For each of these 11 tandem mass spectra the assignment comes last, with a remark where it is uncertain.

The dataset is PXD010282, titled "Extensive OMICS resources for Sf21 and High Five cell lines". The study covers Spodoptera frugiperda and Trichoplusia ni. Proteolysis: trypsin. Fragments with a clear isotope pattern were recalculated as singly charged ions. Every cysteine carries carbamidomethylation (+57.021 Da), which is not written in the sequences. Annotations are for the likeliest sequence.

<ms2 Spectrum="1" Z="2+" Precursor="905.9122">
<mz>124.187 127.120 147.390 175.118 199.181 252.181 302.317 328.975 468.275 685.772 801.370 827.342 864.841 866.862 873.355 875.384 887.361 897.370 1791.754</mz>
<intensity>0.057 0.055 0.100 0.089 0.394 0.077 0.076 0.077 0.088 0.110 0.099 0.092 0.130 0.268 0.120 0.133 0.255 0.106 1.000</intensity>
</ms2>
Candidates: none found

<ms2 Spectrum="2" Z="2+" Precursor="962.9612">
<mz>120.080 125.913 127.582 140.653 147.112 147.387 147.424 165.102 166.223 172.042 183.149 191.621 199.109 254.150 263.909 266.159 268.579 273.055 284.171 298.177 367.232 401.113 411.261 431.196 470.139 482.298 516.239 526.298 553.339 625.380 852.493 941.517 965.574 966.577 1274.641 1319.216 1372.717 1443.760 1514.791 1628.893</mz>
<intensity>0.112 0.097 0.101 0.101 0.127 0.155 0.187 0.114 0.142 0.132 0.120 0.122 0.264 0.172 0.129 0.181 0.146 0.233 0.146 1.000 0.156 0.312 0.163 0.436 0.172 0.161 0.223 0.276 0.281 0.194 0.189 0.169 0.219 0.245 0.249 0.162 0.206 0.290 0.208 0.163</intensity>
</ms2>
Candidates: none found

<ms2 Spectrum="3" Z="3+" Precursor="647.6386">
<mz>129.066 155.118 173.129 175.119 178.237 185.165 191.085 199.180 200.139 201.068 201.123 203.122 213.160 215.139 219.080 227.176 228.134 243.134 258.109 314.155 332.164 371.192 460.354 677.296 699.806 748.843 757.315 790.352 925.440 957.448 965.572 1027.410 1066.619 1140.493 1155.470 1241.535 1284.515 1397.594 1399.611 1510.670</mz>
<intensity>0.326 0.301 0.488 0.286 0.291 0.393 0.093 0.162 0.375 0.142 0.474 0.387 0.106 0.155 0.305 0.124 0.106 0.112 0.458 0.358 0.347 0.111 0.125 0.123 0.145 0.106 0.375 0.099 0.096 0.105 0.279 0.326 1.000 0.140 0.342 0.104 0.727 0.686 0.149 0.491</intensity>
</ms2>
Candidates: no peptide assigned

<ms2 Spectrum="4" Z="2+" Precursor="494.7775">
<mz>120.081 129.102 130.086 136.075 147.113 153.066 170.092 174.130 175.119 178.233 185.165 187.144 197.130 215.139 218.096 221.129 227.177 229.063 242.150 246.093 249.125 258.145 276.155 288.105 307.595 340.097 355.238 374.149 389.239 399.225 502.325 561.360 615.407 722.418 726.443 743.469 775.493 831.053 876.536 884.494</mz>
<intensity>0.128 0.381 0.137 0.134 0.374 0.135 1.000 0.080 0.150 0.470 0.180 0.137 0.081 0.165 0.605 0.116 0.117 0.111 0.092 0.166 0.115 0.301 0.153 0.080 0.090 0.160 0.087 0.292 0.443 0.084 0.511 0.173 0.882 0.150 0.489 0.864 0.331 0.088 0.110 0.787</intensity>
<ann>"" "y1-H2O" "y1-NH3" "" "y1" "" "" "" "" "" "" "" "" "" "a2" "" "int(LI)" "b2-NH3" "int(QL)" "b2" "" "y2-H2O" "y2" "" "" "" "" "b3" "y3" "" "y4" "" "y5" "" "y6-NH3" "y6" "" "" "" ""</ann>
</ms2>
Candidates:
  NMQLILEK: confident, 99%

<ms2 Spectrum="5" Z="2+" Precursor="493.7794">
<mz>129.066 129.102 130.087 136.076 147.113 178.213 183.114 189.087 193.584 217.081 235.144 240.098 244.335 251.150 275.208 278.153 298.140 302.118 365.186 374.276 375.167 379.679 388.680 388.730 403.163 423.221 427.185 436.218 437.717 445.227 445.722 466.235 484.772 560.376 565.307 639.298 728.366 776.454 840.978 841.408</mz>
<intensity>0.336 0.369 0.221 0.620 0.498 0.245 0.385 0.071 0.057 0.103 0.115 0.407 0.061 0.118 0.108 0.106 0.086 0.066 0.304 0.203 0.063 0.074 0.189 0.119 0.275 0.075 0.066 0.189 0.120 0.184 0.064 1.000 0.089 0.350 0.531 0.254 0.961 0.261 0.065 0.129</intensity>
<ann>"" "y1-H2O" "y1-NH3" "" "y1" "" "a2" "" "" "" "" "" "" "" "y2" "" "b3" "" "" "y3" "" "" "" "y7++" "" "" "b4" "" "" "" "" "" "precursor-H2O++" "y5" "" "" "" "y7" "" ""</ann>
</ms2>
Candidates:
  [Gln->pyro-Glu]-QVSESVVKK: probable, 95%

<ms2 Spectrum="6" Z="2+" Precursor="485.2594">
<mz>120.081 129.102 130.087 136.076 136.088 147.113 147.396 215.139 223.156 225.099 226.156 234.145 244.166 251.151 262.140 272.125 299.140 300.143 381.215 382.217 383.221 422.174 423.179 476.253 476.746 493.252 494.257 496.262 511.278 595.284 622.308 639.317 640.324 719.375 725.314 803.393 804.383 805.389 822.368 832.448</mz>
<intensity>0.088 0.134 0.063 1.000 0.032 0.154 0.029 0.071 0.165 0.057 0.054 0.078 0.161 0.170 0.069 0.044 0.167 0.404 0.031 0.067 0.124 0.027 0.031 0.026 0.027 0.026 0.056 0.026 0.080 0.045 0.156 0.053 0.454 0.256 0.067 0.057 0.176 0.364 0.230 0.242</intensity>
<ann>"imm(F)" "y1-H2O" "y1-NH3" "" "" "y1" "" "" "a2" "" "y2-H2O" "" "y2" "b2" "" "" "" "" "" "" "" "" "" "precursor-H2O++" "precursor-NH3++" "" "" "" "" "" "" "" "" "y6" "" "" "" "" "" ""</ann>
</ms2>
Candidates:
  HLFVDNPK: likely, 70%

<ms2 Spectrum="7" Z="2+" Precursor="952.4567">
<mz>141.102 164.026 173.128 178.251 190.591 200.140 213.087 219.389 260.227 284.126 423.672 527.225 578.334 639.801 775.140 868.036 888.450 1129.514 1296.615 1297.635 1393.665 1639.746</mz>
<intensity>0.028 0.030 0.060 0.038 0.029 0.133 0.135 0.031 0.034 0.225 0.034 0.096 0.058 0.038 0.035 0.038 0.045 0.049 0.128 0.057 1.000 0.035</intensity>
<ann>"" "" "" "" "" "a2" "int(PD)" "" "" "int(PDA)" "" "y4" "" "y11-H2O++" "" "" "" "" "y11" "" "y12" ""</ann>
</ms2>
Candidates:
  NLPDAPPDTELTLCYGK: possible, 60%

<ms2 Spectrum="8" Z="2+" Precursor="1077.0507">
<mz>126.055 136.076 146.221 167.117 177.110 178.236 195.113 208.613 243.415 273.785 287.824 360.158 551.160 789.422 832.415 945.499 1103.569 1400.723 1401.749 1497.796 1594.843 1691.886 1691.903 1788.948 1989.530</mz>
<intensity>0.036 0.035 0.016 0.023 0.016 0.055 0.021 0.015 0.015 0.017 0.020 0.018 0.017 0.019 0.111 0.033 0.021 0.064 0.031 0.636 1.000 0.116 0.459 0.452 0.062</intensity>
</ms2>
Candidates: unidentified

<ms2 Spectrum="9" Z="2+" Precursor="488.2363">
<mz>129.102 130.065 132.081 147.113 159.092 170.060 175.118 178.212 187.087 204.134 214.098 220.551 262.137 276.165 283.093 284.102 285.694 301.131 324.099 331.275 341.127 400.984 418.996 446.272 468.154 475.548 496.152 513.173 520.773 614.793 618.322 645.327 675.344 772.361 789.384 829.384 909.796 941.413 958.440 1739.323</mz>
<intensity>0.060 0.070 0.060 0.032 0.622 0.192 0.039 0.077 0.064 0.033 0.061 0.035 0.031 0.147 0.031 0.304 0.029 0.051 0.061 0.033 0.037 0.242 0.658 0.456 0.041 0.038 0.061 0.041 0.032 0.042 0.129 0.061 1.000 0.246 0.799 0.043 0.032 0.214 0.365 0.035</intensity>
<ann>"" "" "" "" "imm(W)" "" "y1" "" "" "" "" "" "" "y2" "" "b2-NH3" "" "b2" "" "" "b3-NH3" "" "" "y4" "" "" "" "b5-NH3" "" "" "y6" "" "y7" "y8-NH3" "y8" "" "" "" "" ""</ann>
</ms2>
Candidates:
  WNGGDGITR: confident, 99%

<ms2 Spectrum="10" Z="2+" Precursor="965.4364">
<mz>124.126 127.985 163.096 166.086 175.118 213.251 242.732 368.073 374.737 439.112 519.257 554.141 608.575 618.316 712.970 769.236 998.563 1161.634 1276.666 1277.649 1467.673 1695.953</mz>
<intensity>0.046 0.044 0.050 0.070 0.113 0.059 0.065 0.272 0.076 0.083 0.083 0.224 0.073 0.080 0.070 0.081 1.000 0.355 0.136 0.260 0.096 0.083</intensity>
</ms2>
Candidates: no peptide assigned

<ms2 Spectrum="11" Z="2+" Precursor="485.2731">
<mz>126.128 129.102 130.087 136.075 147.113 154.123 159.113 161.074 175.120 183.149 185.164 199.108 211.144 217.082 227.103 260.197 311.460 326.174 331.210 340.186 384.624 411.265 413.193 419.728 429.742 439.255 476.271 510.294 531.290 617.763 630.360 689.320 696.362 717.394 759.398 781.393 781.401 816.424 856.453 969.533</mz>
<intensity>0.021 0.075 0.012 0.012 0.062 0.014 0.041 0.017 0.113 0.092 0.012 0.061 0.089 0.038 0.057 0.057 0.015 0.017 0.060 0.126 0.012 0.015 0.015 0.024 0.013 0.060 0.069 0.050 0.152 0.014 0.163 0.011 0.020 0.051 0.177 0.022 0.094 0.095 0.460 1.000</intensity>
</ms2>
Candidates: unknown